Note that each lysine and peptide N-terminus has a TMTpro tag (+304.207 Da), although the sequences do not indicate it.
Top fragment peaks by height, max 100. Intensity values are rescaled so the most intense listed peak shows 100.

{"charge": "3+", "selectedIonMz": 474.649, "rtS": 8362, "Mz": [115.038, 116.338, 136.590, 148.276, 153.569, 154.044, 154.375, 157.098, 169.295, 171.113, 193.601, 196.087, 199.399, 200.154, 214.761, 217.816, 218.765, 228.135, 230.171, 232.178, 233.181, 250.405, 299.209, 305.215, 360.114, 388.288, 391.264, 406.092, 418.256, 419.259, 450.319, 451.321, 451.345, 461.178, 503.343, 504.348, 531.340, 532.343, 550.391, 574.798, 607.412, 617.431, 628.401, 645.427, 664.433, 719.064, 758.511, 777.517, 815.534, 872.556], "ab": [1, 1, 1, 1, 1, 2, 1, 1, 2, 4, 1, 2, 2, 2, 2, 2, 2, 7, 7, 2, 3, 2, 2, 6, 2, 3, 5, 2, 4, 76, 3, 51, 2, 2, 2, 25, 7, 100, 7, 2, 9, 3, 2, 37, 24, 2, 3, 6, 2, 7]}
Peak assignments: b2 (532.34) | b1 (419.26) | y1 (451.32) | b3 (645.43) | a2 (504.35) | y4 (664.43) | y3 (607.41) | int(LGG) (228.14) | b6 (872.56) | y2 (550.39) | y5 (777.52) | whole tag (305.22) | a1 (391.26) | int(LG) (171.11) | b4 (758.51) | a3 (617.43) | b5 (815.53) | b3-NH3 (628.40) | int(GV) (157.10)
Best match: NIILGGVK
Certainty: confident
Other contenders: -
Mods: only the fixed ones | Molecular formula: C53[13C]14H118N12[15N]4O16 | Calculated monoisotopic mass: 1420.9263 Da | Order not fixed by the main ion series: none

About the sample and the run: The sample was prepared from Mus musculus. The study asks whether chronic fluoxetine treatment in young adulthood changes the synaptic proteome of the cerebral cortex in the Ts65Dn Down syndrome mouse model compared with euploid littermates. Male trisomic and euploid mice received fluoxetine or water from 28 to 88 days of age (4 per group), and synaptic fractions were compared by multiplexed quantitative proteomics. Sample details: strain: Ts65Dn x B6C3F1 offspring; material: cerebral cortex synaptic fraction; extract: Triton-insoluble synaptic fraction. Proteins were digested with trypsin. Recorded on Orbitrap Fusion.